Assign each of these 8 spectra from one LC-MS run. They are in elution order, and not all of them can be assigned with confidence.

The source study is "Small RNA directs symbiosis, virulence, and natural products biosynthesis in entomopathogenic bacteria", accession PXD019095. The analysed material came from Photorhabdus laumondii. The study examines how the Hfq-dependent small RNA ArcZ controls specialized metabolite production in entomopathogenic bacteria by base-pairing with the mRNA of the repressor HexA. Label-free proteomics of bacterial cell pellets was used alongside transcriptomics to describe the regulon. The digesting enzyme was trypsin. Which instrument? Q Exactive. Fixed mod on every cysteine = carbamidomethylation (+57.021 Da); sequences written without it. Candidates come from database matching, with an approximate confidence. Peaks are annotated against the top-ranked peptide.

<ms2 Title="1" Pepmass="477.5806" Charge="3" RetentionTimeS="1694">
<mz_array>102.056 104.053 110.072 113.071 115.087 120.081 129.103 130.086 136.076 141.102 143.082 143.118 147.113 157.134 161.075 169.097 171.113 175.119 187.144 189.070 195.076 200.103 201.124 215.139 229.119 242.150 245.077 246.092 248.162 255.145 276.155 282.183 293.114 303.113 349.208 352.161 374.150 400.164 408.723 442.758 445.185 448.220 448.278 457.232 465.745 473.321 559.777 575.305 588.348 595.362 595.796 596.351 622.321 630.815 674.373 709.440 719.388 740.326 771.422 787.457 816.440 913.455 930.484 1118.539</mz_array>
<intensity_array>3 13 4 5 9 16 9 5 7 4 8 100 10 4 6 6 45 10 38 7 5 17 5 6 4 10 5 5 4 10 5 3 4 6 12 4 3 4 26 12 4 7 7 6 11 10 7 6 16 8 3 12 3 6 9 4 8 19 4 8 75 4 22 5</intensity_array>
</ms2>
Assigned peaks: b2-H2O = 169.097; y1 = 175.119; y7^2 = 408.723; y8-H2O^2 = 457.232; y5 = 588.348; y7 = 816.440; y8-H2O = 913.455
Possible sequences:
- VSNAGADLDKDAVR (0.50)

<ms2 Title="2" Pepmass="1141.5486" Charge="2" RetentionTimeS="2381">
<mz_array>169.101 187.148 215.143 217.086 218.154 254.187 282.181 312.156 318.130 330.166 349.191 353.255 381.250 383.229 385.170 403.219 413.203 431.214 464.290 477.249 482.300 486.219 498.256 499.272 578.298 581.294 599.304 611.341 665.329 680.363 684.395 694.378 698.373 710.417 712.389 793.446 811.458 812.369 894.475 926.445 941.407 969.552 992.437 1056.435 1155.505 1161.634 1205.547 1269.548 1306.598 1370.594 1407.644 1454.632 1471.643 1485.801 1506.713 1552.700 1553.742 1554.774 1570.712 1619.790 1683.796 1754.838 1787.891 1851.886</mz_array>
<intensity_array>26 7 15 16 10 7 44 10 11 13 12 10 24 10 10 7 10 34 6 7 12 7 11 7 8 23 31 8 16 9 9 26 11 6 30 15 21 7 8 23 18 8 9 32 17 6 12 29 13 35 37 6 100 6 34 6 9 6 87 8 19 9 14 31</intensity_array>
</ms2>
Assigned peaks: internal PA = 169.101; internal TD = 217.086; internal PAI = 282.181; b3-H2O = 312.156; internal TDT = 318.130; b3 = 330.166; y3 = 349.191; internal PAIV = 381.250; internal TPAI = 383.229; internal DTPA = 385.170; a4 = 403.219; b4-H2O = 413.203; b4 = 431.214; y4 = 477.249; internal PAIVT = 482.300; y5 = 578.298; b6-H2O = 581.294; b6 = 599.304; y6 = 665.329; a7 = 684.395; b7-H2O = 694.378; b7 = 712.389; b8-H2O = 793.446; b8 = 811.458; y7 = 812.369; y17^2 = 926.445; y8 = 941.407; y9-CH4SO = 992.437; y9 = 1056.435; y10 = 1155.505; y11-CH4SO = 1205.547; y11 = 1269.548; y12-CH4SO = 1306.598; y12 = 1370.594; y13-CH4SO = 1407.644; y13 = 1471.643; y14-CH4SO = 1506.713; y14-H2O = 1552.700; y14 = 1570.712; y15-CH4SO = 1619.790; y15 = 1683.796; y16 = 1754.838; y17-CH4SO = 1787.891; y17 = 1851.886
Possible sequences:
- LTDTPAIVTTNVDEM[Oxidation]STQMAK (0.99)
Calculated mass: 2281.0818 Da; Intensity explained: 85%; Protein: Chaperone protein HtpG (htpG, Q7N0P4)

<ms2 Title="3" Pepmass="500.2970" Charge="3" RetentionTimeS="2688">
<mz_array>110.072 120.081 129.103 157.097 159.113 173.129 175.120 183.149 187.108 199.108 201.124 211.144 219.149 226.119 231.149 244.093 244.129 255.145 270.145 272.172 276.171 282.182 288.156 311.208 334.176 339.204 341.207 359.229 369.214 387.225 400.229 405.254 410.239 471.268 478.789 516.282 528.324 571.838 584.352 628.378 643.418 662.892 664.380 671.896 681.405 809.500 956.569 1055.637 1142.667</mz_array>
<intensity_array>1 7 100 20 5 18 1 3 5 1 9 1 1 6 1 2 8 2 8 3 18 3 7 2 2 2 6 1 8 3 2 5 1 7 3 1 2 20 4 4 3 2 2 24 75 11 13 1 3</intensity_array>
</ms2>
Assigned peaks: imm F = 120.081; a2 = 129.103; b2 = 157.097; internal VS-CO = 159.113; internal SL-CO = 173.129; y1 = 175.120; internal PI-CO = 183.149; internal VS = 187.108; internal SL = 201.124; internal PI = 211.144; b3-H2O = 226.119; b3 = 244.129; y2-NH3 = 255.145; internal SLS-H2O = 270.145; y2 = 272.172; internal FK = 276.171; internal PIA = 282.182; internal SLS = 288.156; internal SVF = 334.176; b4-H2O = 339.204; y6^2 = 341.207; internal VSLS = 387.225; y3 = 400.229; y7^2 = 405.254; internal PIAQ = 410.239; y4 = 471.268; y8^2 = 478.789; y9^2 = 528.324; y10^2 = 571.838; y5 = 584.352; y11^2 = 628.378; b13^2 = 662.892; y6-NH3 = 664.380; y12^2 = 671.896; y6 = 681.405; y7 = 809.500; y8 = 956.569; y9 = 1055.637; y10 = 1142.667
Possible sequences:
- GVSLSVFKPIAQPR (0.99)
Calculated mass: 1497.8667 Da; Intensity explained: 95%; Protein: Phosphate acetyltransferase (GPY51_20055, A0A6L9JSC2)

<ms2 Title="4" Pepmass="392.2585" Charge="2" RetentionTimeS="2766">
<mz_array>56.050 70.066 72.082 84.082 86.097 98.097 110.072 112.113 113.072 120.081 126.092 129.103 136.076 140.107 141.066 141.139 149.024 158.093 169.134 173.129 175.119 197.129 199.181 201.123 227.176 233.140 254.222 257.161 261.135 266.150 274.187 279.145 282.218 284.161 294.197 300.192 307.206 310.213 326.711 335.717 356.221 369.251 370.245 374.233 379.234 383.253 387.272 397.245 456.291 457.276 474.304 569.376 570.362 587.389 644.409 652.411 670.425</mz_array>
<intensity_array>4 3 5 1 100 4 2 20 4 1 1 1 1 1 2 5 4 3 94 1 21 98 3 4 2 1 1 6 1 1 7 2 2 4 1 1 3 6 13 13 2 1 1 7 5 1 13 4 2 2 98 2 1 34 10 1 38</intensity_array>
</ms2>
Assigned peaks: nothing assigned
Possible sequences: no peptide assigned

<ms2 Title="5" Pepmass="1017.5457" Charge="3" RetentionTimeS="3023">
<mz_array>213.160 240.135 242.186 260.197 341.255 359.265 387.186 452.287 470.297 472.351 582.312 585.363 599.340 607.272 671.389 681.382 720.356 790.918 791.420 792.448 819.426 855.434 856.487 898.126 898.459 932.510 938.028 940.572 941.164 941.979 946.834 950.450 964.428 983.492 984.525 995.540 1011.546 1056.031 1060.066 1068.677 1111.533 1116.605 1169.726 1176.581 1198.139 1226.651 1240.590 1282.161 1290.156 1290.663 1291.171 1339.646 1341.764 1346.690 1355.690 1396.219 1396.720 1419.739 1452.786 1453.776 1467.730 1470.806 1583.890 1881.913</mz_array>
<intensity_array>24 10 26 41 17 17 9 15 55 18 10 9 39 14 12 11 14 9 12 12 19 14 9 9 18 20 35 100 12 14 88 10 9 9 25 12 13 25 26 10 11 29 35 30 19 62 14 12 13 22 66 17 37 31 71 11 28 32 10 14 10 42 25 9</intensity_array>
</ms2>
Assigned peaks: b2 = 213.160; y2-H2O = 242.186; y2 = 260.197; b3 = 341.255; y3 = 359.265; internal KEE = 387.186; b4-H2O = 452.287; b4 = 470.297; y4 = 472.351; b5-NH3 = 582.312; y10^2 = 585.363; b5 = 599.340; y12^2 = 671.389; internal PELELV = 681.382; b13^2 = 790.918; a7 = 791.420; y14^2 = 792.448; b7 = 819.426; b14^2 = 855.434; b8 = 932.510; y16^2 = 938.028; y8 = 940.572; y24^3 = 946.834; y25^3 = 984.525; y17^2 = 995.540; precursor-H2O^3 = 1011.546; b18^2 = 1056.031; y18^2 = 1060.066; y9 = 1068.677; y19^2 = 1116.605; y10 = 1169.726; b10 = 1176.581; y20^2 = 1198.139; y21^2 = 1226.651; y22-H2O^2 = 1282.161; y22^2 = 1291.171; b11 = 1339.646; y12 = 1341.764; b23^2 = 1346.690; y23^2 = 1355.690; b24^2 = 1396.219; b24^2+i = 1396.720; y24^2 = 1419.739; y13-NH3 = 1453.776; b12 = 1467.730; y13 = 1470.806; y14 = 1583.890; b16 = 1881.913
Possible sequences:
- VLKEEGYIEDYKIEGDTKPELELVLK (0.99)
Calculated mass: 3049.6111 Da; Intensity explained: 87%; Protein: Small ribosomal subunit protein uS8 (rpsH, Q7MYG5)

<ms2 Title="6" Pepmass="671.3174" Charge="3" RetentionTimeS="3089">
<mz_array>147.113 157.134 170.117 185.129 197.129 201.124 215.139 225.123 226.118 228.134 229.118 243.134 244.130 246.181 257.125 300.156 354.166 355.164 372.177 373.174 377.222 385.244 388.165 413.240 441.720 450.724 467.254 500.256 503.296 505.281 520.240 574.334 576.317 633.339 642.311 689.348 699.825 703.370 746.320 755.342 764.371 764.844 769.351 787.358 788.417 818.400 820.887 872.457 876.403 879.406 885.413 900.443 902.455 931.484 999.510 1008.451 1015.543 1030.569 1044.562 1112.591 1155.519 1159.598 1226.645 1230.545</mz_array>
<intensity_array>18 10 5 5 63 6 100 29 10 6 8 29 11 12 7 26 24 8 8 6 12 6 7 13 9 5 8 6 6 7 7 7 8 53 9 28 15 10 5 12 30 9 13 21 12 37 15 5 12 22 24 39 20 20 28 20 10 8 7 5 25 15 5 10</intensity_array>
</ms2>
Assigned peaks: nothing assigned
Possible sequences: not identified

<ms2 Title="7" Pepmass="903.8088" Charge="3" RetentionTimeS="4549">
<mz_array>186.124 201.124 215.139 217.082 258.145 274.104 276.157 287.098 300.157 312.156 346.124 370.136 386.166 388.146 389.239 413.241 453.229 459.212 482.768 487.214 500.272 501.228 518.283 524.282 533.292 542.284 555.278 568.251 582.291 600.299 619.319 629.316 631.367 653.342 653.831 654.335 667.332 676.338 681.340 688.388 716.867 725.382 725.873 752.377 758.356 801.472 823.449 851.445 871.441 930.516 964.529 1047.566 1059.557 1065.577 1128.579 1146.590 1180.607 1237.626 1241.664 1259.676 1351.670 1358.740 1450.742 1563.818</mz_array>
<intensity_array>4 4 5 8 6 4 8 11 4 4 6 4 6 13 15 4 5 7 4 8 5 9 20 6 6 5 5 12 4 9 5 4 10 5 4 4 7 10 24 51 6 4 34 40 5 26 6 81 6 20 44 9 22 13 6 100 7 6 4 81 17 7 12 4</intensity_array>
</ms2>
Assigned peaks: nothing assigned
Possible sequences: not identified

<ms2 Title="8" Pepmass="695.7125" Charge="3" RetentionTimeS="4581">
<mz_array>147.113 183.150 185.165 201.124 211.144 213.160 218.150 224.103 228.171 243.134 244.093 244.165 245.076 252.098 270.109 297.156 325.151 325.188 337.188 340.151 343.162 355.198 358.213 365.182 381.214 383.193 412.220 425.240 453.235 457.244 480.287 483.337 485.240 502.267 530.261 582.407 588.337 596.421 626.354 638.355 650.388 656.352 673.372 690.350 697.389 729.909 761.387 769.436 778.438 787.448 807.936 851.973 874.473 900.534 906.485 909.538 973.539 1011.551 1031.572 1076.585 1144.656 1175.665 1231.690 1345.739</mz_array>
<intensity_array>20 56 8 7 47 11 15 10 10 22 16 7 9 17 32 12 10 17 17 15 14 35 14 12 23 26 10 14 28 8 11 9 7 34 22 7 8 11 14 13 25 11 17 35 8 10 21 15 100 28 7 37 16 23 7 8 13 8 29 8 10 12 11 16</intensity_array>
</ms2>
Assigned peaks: nothing assigned
Possible sequences: no confident match